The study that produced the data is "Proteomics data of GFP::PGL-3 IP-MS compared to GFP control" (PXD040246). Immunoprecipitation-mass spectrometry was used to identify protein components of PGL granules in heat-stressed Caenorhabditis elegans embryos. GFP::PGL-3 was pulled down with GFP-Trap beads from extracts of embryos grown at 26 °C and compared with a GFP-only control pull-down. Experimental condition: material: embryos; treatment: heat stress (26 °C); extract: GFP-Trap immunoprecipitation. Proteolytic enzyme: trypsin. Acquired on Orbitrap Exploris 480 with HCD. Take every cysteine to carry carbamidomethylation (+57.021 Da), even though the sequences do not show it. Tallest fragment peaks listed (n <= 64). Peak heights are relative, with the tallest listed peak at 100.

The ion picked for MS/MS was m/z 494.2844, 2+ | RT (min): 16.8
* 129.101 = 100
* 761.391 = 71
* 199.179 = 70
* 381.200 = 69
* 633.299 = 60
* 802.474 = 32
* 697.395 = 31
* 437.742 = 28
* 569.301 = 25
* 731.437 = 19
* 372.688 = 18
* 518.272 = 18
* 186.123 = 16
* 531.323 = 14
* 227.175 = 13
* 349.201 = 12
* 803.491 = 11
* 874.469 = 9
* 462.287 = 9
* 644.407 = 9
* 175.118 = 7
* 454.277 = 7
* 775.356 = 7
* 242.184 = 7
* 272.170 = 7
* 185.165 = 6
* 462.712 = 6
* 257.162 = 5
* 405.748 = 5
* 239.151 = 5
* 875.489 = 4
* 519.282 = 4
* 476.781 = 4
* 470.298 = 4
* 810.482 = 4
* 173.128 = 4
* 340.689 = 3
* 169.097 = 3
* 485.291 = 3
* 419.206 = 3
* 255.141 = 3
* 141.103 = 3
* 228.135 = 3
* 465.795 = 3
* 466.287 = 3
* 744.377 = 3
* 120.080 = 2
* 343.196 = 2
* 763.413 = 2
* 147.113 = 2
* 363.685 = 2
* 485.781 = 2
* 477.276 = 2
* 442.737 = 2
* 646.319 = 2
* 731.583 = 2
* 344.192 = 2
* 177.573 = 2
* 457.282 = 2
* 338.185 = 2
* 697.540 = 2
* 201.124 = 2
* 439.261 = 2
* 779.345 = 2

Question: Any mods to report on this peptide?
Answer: Yes. Modification list: oxidation on M6.

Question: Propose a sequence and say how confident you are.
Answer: LLKDVM(ox)PR
Match probability: 0.99

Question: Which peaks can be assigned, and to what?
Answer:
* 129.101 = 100 unassigned
* 761.391 = 71 y6
* 199.179 = 70 a2
* 381.200 = 69 y6^2
* 633.299 = 60 y5
* 802.474 = 32 unassigned
* 697.395 = 31 y6-CH4SO
* 437.742 = 28 y7^2
* 569.301 = 25 y5-CH4SO
* 731.437 = 19 unassigned
* 372.688 = 18 y6-NH3^2
* 518.272 = 18 y4
* 186.123 = 16 unassigned
* 531.323 = 14 unassigned
* 227.175 = 13 b2
* 349.201 = 12 y6-CH4SO^2
* 803.491 = 11 unassigned
* 874.469 = 9 y7
* 462.287 = 9 precursor-CH4SO^2
* 644.407 = 9 unassigned
* 175.118 = 7 y1
* 454.277 = 7 y4-CH4SO
* 775.356 = 7 unassigned
* 242.184 = 7 int(LK)
* 272.170 = 7 y2
* 185.165 = 6 unassigned
* 462.712 = 6 unassigned
* 257.162 = 5 unassigned
* 405.748 = 5 unassigned
* 239.151 = 5 unassigned
* 875.489 = 4 unassigned
* 519.282 = 4 unassigned
* 476.781 = 4 unassigned
* 470.298 = 4 b4
* 810.482 = 4 y7-CH4SO
* 173.128 = 4 unassigned
* 340.689 = 3 unassigned
* 169.097 = 3 unassigned
* 485.291 = 3 unassigned
* 419.206 = 3 y3
* 255.141 = 3 y2-NH3
* 141.103 = 3 unassigned
* 228.135 = 3 unassigned
* 465.795 = 3 unassigned
* 466.287 = 3 unassigned
* 744.377 = 3 unassigned
* 120.080 = 2 unassigned
* 343.196 = 2 int(KDV)
* 763.413 = 2 unassigned
* 147.113 = 2 unassigned
* 363.685 = 2 unassigned
* 485.781 = 2 unassigned
* 477.276 = 2 unassigned
* 442.737 = 2 unassigned
* 646.319 = 2 unassigned
* 731.583 = 2 unassigned
* 344.192 = 2 unassigned
* 177.573 = 2 unassigned
* 457.282 = 2 unassigned
* 338.185 = 2 unassigned
* 697.540 = 2 unassigned
* 201.124 = 2 unassigned
* 439.261 = 2 unassigned
* 779.345 = 2 unassigned

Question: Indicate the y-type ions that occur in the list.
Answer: y1, y2, y3, y4, y5, y6 and y7.

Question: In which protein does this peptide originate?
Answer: Vitellogenin-3 (vit-3, Q9N4J2), residues 549 to 556 (not unique: other genes encoding it, 2).

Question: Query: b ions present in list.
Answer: b2 and b4.

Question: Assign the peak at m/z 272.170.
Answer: m/z: 272.170 | Ion: y2 | Description: the last 2 residues (PR), charge 1+